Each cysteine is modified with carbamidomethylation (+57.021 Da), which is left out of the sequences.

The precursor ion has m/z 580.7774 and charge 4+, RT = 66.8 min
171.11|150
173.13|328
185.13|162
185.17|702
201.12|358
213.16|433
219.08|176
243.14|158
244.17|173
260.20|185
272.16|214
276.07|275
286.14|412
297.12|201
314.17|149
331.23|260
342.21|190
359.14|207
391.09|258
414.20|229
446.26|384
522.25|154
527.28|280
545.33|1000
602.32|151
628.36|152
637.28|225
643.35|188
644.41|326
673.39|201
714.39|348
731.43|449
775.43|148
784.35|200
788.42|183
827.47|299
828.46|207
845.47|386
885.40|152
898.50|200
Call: VLEAGGLDCDMENANSVVDALK
Probability correct: 90%
PTMs: only the fixed ones
Chemical formula: C95H158N26O37S2
Peak annotations: 260.20 -> y2, 331.23 -> y3, 446.26 -> y4, 545.33 -> y5, 644.41 -> y6, 731.43 -> y7, 845.47 -> y8, 213.16 -> b2, 342.21 -> b3, 527.28 -> b6, 827.47 -> y8-H2O, 828.46 -> y8-NH3, 898.50 -> y9-H2O, 185.17 -> a2, 171.11 -> internal GL, 185.13 -> internal AL, 243.14 -> internal LE, 276.07 -> internal DC, 286.14 -> internal GLD, 314.17 -> internal LEA, 391.09 -> internal DCD
Apparently also in the isolation window: DGWLIGAAATFDSSSNK/3 at m/z 580.62, with 359.14 -> b3, 522.25 -> y5, 637.28 -> y6, 784.35 -> y7, 885.40 -> y8

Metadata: Digested with trypsin. Peptides were fragmented with HCD.